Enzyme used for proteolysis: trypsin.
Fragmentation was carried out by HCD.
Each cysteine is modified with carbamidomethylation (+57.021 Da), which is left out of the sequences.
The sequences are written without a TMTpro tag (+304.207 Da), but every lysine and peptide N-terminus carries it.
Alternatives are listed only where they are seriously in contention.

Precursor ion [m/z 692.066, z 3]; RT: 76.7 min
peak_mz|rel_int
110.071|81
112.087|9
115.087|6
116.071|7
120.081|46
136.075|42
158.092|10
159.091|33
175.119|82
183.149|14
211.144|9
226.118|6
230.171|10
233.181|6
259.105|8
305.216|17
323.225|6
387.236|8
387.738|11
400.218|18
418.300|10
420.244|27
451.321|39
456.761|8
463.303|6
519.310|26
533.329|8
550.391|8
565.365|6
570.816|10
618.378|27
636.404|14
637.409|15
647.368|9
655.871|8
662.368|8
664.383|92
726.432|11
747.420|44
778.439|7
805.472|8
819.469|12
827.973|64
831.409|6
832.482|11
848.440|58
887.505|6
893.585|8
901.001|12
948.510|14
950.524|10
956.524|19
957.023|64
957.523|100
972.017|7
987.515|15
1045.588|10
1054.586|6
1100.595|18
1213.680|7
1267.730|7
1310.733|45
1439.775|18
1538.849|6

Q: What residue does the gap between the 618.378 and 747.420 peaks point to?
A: The distance between the peaks is 129.042, which fits the residue mass of glutamate (E), 129.043.

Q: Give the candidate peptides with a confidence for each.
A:
1. DVVEPLLRPQWYVR, 0.99

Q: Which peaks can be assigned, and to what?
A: 112.09 imm R-17; 136.08 imm Y; 158.09 y1-17; 159.09 imm W; 175.12 y1; 183.15 internal PL-28; 211.14 internal PL; 226.12 internal PQ; 305.22 intact tag; 420.24 b1; 519.31 b2; 618.38 b3; 655.87 y10-17(2+); 664.38 y10(2+); 726.43 b10(2+); 747.42 b4; 778.44 y12(2+); 819.47 b11(2+); 827.97 y13(2+); 831.41 y6-17; 848.44 y6; 901.00 b12(2+); 987.52 y7-17; 1100.60 y8-17; 1213.68 y9-17; 1310.73 y10-17; 1439.78 y11-17; 1538.85 y12-17

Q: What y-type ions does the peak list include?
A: y1, y6, y10, y12 and y13.

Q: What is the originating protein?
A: Valine--tRNA ligase (VARS1, P26640), residues 668 to 681.